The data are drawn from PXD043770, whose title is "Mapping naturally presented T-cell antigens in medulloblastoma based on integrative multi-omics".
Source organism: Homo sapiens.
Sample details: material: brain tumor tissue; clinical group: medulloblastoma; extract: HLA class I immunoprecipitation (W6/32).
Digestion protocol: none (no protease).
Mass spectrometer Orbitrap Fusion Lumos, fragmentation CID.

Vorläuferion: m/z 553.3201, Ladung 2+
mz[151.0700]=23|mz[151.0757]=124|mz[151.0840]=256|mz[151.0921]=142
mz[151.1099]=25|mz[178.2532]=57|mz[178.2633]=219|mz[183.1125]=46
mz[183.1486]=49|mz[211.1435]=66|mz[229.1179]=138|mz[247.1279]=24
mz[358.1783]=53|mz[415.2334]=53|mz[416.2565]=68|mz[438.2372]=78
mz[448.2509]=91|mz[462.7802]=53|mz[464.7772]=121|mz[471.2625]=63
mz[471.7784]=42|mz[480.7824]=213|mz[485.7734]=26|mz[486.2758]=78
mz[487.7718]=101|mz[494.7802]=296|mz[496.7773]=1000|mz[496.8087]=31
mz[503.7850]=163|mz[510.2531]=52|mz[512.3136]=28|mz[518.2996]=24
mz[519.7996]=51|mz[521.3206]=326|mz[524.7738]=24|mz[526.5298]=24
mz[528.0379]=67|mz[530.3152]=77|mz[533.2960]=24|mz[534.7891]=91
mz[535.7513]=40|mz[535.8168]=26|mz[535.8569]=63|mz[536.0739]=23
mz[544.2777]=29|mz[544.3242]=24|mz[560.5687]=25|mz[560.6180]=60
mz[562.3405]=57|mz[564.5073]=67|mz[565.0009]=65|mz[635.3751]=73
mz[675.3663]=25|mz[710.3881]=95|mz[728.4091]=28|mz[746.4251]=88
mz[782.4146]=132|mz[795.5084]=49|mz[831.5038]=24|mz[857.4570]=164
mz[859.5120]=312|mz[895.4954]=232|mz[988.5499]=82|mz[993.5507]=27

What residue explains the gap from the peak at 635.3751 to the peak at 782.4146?
A difference of 147.0395 is observed; it matches methionine (M) with oxidation, residue mass 147.0354.

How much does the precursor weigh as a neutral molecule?
Mass (neutral) 1104.626 Da, computed as (m/z − 1.00728) × 2.

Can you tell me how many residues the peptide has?
It has 9 residues.

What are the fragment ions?
247.1279,y2
635.3751,y5
782.4146,y6
895.4954,y7
448.2509,y7^2
496.7773,y8^2
211.1435,b2
471.2625,b4
746.4251,b6
859.5120,b7
988.5499,b8
494.7802,b8^2
229.1179,y2-H2O
464.7772,y8-CH4SO^2
487.7718,y8-H2O^2
728.4091,b6-H2O
795.5084,b7-CH4SO
485.7734,b8-H2O^2
183.1486,a2
521.3206,p-CH4SO^2
358.1783,int(PLM(+15.99))
486.2758,int(PLM(+15.99)K)
518.2996,int(KFLE)

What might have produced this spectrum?
1. LPLM(+15.99)KFLEV	99%

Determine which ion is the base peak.
The ion y8^2 gives the peak at m/z 496.7773; it corresponds to the last 8 residues (PLMKFLEV), charge 2+.

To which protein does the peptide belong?
Protein unc-13 homolog D (UNC13D, Q70J99), residues 792 to 800.

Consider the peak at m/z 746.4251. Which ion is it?
Peak at m/z 746.4251, assigned b6: the first 6 residues (LPLMKF), charge 1+.